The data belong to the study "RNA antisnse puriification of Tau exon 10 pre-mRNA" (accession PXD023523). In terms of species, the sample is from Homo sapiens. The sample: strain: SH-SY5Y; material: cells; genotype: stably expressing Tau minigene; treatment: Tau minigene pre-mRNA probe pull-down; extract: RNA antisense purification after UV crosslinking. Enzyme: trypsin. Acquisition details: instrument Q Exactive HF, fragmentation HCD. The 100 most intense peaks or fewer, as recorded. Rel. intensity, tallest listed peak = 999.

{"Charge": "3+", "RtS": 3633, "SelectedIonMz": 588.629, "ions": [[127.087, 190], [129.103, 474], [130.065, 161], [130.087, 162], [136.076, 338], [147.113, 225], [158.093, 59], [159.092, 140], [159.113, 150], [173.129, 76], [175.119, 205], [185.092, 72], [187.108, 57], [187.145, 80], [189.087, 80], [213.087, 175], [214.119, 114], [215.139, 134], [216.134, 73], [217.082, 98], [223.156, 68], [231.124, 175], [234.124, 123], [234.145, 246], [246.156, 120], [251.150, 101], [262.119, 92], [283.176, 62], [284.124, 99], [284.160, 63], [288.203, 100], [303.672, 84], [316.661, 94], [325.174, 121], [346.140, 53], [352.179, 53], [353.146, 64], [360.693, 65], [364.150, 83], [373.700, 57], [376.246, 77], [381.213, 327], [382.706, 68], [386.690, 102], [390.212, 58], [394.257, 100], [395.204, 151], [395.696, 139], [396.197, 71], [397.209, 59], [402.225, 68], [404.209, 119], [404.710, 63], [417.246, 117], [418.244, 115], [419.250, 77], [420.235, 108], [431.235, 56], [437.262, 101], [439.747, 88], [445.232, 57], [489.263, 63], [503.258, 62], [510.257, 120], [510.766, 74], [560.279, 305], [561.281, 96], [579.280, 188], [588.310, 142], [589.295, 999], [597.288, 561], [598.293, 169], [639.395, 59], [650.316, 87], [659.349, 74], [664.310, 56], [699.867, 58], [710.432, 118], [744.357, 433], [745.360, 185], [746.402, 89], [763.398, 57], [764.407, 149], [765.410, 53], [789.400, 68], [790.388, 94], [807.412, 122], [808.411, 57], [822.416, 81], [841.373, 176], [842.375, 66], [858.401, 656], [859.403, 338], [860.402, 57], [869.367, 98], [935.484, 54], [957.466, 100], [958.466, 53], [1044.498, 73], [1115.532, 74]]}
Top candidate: [+43.0058]-KKHPDASVNFSEFSK
Confidence: 0.45
Alternatives: K[+43.0058]KHPDASVNFSEFSK, 0.25; KK[+43.0058]HPDASVNFSEFSK, 0.20
Protein match: High mobility group protein B1 (HMGB1, P09429) | Measured neutral mass: 1762.865 Da
Peak identities for the first candidate: 147.113 -> y1; 234.145 -> y2; 381.213 -> y3; 510.257 -> y4; 597.288 -> y5; 744.357 -> y6; 858.401 -> y7; 957.466 -> y8; 1044.498 -> y9; 1115.532 -> y10; 664.310 -> y12²⁺; 437.262 -> b3; 325.174 -> b5²⁺; 360.693 -> b6²⁺; 807.412 -> b7; 404.209 -> b7²⁺; 510.766 -> b9²⁺; 129.103 -> y1-H2O; 130.087 -> y1-NH3; 216.134 -> y2-H2O; 579.280 -> y5-H2O; 841.373 -> y7-NH3; 283.176 -> b2-NH3; 420.235 -> b3-NH3; 316.661 -> b5-NH3²⁺; 352.179 -> b6-NH3²⁺; 789.400 -> b7-H2O; 790.388 -> b7-NH3; 395.204 -> b7-H2O²⁺; 395.696 -> b7-NH3²⁺; 445.232 -> b8-NH3²⁺; 159.113 -> SV-CO internal; 185.092 -> PD-CO internal; 187.108 -> SV internal; 189.087 -> SE-CO internal; 213.087 -> PD internal; 214.119 -> VN internal; 217.082 -> SE internal; 234.124 -> NF-CO internal; 262.119 -> NF internal; 284.124 -> PDA internal; 346.140 -> FSE-H2O internal; 364.150 -> FSE internal; 396.197 -> b7-NH3²⁺ M+1; 404.710 -> b7²⁺ M+1; 598.293 -> y5 M+1; 745.360 -> y6 M+1; 808.411 -> b7 M+1; 842.375 -> y7-NH3 M+1; 859.403 -> y7 M+1; 860.402 -> y7 M+2; 958.466 -> y8 M+1